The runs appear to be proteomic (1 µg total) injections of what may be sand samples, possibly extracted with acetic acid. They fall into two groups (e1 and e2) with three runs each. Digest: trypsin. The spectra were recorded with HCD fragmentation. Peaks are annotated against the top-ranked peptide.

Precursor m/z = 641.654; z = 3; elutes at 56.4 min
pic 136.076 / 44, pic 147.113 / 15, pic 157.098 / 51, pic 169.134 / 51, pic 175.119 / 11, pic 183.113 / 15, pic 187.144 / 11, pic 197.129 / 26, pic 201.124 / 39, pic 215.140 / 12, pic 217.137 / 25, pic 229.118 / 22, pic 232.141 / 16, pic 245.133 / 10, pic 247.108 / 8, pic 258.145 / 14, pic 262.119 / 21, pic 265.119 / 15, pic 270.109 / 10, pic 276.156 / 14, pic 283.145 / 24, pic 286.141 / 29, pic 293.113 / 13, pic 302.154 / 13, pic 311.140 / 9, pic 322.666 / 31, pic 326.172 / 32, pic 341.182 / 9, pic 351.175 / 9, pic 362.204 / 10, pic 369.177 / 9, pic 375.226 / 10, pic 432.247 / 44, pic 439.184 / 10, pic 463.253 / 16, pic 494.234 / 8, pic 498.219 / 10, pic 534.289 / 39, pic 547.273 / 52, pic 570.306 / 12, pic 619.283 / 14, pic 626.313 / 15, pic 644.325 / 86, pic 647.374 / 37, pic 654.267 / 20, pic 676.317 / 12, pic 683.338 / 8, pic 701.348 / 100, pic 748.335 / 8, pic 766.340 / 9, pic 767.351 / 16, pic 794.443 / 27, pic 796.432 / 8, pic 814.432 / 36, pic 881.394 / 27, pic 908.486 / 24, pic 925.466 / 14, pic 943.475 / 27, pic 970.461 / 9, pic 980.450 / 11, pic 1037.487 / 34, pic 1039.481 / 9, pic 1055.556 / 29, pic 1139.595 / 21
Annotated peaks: y1 +K 147.113, y2 +E 276.156, y3 +V 375.226, y4 +G 432.247, y5 +N[Deamidated] 547.273, y6 +P 644.325, y6^2 322.666, y7 +G 701.348, y7^2 351.175, y8 +L 814.432, y9 +E 943.475, y11 +PV 1139.595, y11^2 570.306, b2 +GV 157.098, b3 +E 286.141, y6-H2O 626.313, y7-H2O 683.338, y9-H2O 925.466, b7-H2O 766.340, a3 258.145, internal-PV-CO 169.134, internal-PV 197.129, internal-VE-CO 201.124, internal-VE 229.118, internal-EY-CO 265.119, internal-GPN[Deamidated] 270.109, internal-YF-CO 283.145, internal-EY 293.113, internal-YF 311.140, internal-PVE 326.172, internal-PN[Deamidated]GV 369.177, internal-PN[Deamidated]GVE 498.219, imm Y 136.076
Proposed peptide: GVEYFSTPVELGPN[Deamidated]GVEK (very strong)
PTMs: deamidation on N14
Theoretical neutral mass: 1921.9309 Da
Cleavages seen: 12 of 17
Observed mass: 1921.940 Da
Order taken from the database: G1-V2, Y4-T7, P8-V9